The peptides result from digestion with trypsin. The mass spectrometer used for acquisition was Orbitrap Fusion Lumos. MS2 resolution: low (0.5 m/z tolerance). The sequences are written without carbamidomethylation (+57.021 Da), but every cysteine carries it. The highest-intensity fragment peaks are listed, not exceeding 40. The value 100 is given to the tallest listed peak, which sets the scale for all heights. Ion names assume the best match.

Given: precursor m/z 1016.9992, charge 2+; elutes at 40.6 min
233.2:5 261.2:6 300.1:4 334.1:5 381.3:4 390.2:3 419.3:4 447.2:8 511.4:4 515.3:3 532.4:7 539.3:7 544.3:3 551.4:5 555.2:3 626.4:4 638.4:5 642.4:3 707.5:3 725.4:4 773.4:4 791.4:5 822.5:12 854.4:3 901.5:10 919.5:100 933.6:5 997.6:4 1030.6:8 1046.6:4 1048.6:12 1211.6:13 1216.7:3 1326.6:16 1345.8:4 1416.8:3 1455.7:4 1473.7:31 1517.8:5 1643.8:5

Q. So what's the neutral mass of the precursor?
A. 2031.984 Da, which is the difference m/z − 1.00728 multiplied by 2.

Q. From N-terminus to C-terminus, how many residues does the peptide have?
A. 18 residues in total.

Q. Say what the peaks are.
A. a2 233.2; b2 261.2; y3 381.3; b3 390.2; a4 419.3; b4 447.2; a5 532.4; y5 551.4; y6 638.4; y7 725.4; b7 or y8 822.5; y9-18 901.5; y9 919.5; y10-18 1030.6; y10 1048.6; y11 or b10 1211.6; y12 1326.6; y13-18 1455.7; y13 1473.7; y15 1643.8

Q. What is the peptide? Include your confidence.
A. LFEGIFDYEPPSSGISFK
Confidence: 99%
Alternative assignments: none

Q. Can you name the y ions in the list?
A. y3, y5, y6, y7, y9, y10, y12, y13 and y15.

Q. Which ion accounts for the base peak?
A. The identity of the m/z 919.5 peak is y9: the last 9 residues (PPSSGISFK), charge 1+.

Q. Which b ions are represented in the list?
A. b2, b3 and b4.

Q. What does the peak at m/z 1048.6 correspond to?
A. What appears at m/z 1048.6 is y10, namely the last 10 residues (EPPSSGISFK), charge 1+.